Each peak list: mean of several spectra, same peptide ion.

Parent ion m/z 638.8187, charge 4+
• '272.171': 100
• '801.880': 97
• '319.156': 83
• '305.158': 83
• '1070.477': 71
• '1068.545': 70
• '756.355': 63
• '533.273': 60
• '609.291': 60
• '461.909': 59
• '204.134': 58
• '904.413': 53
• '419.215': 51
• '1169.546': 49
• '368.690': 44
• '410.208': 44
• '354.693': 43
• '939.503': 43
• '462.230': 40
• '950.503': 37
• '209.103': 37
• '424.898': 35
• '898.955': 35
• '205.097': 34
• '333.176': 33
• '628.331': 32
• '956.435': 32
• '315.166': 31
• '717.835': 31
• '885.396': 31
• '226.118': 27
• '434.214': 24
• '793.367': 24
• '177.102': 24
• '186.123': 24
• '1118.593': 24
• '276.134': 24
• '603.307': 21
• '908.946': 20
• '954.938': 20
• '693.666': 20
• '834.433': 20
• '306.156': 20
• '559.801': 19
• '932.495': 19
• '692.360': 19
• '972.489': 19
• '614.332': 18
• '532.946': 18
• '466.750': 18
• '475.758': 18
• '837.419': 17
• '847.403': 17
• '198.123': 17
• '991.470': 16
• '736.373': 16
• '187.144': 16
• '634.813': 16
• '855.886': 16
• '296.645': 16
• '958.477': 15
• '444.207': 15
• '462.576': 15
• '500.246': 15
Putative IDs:
1. GK(+57.02)EQHVTIPAHQVNAEFFEEGK, 0.35
2. (+57.02)-GKEQHVTIPAHQVNAEFFEEGK, 0.35
3. GKE(+57.02)QHVTIPAHQVNAEFFEEGK, 0.15
4. GKEQH(+57.02)VTIPAHQVNAEFFEEGK, 0.10
The fragments leave the site open.
Protein match: Glutamine synthetase (glnA, P0A9C5)
Species: Escherichia coli
Peaks accounted for (best match): 801.88 y14++ | 319.16 b5++ | 1070.48 y9 | 756.36 y6 | 609.29 y5 | 461.91 b12+++ | 204.13 y2 | 419.22 b7++ | 1169.55 y10 | 368.69 b6++ | 410.21 b7-H2O++ | 950.50 b8 | 209.10 internal AH | 898.96 b16++ | 333.18 y3 | 628.33 b11++ | 956.44 y8 | 315.17 y3-H2O | 717.84 y12++ | 885.40 y7 | 226.12 b2-NH3 | 434.21 internal PAHQ | 793.37 y14-NH3++ | 186.12 y2-H2O | 1118.59 b10 | 908.95 y16++ | 834.43 b15++ | 306.16 internal PAH | 559.80 b10++ | 932.50 b8-H2O | 692.36 b12++ | 972.49 b17++ | 532.95 b14+++ | 466.75 b8-H2O++ | 475.76 b8++ | 837.42 b7 | 736.37 b6 | 958.48 y17++ | 444.21 y4-H2O | 500.25 b4

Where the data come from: Origin (species): Escherichia coli. Ions fragmented via HCD.